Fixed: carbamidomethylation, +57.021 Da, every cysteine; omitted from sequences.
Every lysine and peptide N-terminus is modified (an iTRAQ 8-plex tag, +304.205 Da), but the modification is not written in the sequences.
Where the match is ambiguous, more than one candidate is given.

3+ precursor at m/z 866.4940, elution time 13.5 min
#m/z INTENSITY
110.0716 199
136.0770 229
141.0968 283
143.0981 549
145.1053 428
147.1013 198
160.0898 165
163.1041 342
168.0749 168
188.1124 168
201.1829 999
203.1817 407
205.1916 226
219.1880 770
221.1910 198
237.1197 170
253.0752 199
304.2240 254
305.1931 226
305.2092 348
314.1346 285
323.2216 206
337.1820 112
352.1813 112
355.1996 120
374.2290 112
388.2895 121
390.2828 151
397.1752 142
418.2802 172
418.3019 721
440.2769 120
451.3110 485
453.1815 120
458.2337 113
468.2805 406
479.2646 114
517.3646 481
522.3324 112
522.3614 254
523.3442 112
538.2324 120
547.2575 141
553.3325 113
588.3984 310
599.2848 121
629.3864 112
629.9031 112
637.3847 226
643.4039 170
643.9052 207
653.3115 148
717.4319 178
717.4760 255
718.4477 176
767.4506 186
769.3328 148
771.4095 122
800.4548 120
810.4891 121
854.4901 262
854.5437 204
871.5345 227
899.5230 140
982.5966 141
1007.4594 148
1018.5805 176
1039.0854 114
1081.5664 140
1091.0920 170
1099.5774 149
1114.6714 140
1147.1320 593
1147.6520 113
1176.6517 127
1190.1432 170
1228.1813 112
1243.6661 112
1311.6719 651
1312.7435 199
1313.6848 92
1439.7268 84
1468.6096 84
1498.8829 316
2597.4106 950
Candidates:
1. IVAEHKPDGLEYDAK (99%)
Chemical formula: C96[13C]21H189N28[15N]3O34
Calculated mass: 2596.4629 Da
Error: -1.0 ppm
Cleavages seen: 11 of 14
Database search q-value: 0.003
Neutral mass: 2596.460 Da
Peak labels:
- 110.0716: Imm-H
- 136.0770: Imm-Y
- 418.3019: b1
- 451.3110: y1
- 517.3646: b2
- 522.3614: y2
- 588.3984: b3
- 637.3847: y3
- 643.9052: b6++
- 717.4319: b4
- 800.4548: y4
- 854.4901: b5
- 899.5230: b11++
- 1081.5664: y7-H2O
- 1099.5774: y7
- 1311.6719: y9
- 1498.8829: b8

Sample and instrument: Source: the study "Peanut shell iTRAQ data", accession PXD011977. organism=Arachis hypogaea. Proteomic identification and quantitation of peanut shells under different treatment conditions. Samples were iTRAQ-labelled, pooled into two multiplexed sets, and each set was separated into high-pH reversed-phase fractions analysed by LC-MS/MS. Experimental condition: run type: fraction series; material: shell; extract: high-pH reversed-phase peptide fraction; itraq channels: mixed treatment conditions. The enzyme used for digestion was trypsin. The instrument was TripleTOF 5600.